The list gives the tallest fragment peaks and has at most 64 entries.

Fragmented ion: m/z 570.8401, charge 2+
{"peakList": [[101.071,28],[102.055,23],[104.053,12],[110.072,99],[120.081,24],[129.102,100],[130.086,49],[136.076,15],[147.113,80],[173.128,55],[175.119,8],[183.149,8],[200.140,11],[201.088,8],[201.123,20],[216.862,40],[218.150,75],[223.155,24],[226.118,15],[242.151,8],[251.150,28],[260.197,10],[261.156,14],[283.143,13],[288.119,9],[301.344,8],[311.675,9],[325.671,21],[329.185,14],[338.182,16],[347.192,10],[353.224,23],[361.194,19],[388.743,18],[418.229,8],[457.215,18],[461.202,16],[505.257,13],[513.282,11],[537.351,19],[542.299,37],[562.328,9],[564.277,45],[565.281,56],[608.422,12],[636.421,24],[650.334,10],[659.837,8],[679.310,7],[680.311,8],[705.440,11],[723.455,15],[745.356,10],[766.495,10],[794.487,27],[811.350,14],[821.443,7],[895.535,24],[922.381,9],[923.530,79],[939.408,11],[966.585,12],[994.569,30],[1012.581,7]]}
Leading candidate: RGLPLVSAEAK
Est. probability: 98%
Modified residues: none
Formula: C50H89N15O15
Calculated mass: 1139.6663 Da
Mass error: -0.5 ppm
Explained intensity: 48%
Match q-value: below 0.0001
Organism: Mus musculus
Observed mass: 1139.666 Da
Order taken from the database: R1-L5
Fragment ions:
102.055 → Imm-E
129.102 → y1-18
130.086 → y1-17
147.113 → y1
200.140 → y2-18
201.123 → y2-17
218.150 → y2
288.119 → int. SAE
329.185 → y3-18
347.192 → y3
353.224 → b7-18^2
388.743 → b8-18^2
418.229 → y4
505.257 → y5
537.351 → b5
562.328 → precursor-17^2
608.422 → a6
636.421 → b6
705.440 → b7-18
723.455 → b7
766.495 → a8
794.487 → b8
895.535 → a9
923.530 → b9
994.569 → b10

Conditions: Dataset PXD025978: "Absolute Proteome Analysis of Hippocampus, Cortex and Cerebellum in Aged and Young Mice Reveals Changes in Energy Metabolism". The origin of the sample is Mus musculus. Experimental condition: strain: C57BL/10J; extract: SDS lysate, MED FASP LysC and trypsin digest. Peptides were produced with trypsin as the protease. Fragmentation by HCD; spectra measured on Q Exactive HF.